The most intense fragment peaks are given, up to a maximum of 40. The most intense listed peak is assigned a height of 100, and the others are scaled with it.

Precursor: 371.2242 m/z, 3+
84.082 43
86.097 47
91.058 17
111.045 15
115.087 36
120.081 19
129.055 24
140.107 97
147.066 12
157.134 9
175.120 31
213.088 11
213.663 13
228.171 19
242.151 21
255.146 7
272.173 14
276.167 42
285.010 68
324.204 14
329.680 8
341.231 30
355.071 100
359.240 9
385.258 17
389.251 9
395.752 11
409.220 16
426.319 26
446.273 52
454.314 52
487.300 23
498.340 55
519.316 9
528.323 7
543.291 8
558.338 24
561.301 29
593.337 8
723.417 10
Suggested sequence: K(+56.03)RLPDGLTR
P(correct): 85%
Also possible: none of these (15%)
Mods: propionylation on K1
Molecular formula: C48H86N16O14
Calculated mass: 1110.6509 Da
Precursor error: -0.2 ppm
Bonds covered: 7 of 8
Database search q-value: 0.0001
From protein: DNA replication licensing factor MCM5 (MCM5, P33992)
Protein positions: 363-371
Precursor neutral mass: 1110.651 Da
Order not fixed by the main ion series: K1-R2
Fragment ions: {"86.097": "imm L/I", "157.134": "a1", "175.120": "y1", "276.167": "y2", "324.204": "b2-NH3", "329.680": "y6^2", "341.231": "b2", "389.251": "y3", "426.319": "a3", "446.273": "y4", "454.314": "b3", "543.291": "y5-H2O", "561.301": "y5", "723.417": "b6"}

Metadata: The material is from Homo sapiens. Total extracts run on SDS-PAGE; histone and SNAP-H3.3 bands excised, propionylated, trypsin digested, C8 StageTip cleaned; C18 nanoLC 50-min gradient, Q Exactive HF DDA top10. The sample: strain: U2OS; material: cells (histone gel bands from total extract). The sample was digested using trypsin. Tandem mass spectra were obtained on Q Exactive HF by means of HCD fragmentation.